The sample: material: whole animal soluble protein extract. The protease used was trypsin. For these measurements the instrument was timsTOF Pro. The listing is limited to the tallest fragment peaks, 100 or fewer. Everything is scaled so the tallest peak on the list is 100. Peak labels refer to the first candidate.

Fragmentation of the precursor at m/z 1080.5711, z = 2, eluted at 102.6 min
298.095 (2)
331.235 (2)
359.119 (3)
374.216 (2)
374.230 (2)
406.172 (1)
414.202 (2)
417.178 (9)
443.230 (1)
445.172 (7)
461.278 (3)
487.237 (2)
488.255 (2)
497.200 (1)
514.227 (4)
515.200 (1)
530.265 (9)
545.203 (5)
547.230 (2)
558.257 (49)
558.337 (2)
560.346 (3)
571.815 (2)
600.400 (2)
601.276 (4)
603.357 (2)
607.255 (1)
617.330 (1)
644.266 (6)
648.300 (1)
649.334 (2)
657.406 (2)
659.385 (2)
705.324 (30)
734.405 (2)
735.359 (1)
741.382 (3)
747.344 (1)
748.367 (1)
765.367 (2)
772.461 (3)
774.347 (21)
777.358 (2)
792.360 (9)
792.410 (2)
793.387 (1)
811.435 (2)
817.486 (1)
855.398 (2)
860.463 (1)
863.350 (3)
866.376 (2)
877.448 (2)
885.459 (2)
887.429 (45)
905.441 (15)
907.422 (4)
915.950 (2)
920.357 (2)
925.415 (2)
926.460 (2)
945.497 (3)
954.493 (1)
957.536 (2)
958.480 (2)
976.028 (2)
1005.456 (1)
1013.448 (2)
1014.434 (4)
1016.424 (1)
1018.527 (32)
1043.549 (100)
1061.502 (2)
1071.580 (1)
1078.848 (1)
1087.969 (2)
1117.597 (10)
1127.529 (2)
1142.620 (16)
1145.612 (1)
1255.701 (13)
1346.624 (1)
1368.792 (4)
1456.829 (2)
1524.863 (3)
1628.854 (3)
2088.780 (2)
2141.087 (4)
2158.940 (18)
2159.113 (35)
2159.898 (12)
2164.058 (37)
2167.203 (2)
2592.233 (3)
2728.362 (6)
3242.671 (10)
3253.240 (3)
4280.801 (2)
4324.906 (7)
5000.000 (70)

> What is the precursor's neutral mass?
Using (m/z − 1.00728) × 2, the mass is 2159.128 Da.

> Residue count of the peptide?
Number of residues: 20.

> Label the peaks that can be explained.
y3 374.216; y5 558.337; y6 659.385; y10 1043.549; y11 1142.620; y11^2+ 571.815; y12 1255.701; y13 1368.792; b4 445.172; b5 558.257; b6 705.324; b7 792.360; b8 905.441; b9 1018.527; b10 1117.597; b7-18 774.347; b8-18 887.429; a4 417.178; a5 530.265; a8 877.448; int. IFSI 461.278

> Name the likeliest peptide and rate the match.
(-17.03)-QADFIFSILVPSEATALAQR - 0.99

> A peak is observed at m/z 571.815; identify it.
m/z 571.815: y11^2+, the last 11 residues (VPSEATALAQR), charge 2+.

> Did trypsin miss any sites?
None.

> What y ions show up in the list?
y3, y5, y6, y10, y11, y12 and y13.

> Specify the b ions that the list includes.
b4, b5, b6, b7, b8, b9 and b10.